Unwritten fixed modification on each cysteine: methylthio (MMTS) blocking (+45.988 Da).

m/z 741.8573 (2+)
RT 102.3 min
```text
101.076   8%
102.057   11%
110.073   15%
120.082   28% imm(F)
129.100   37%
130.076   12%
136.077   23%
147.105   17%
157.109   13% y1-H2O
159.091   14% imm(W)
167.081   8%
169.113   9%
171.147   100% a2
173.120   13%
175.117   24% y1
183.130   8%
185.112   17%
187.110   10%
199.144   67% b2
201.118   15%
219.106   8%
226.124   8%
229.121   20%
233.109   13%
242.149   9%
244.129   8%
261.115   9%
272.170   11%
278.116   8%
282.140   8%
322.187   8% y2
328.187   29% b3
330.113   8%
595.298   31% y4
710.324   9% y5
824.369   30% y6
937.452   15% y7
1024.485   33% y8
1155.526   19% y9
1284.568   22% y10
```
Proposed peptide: VVEMSINDSWFR
Chance of being right: 0.99
Calculated monoisotopic mass: 1481.6973 Da | Explained intensity: 59% | Cleavages seen: 9 of 11 | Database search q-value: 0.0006 | Neutral mass: 1481.700 Da

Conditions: The specimen is from Solanum tuberosum. Conditions of this sample: material: tuber tissue. Enzyme used for proteolysis: trypsin. Tandem mass spectra were obtained on Q Exactive.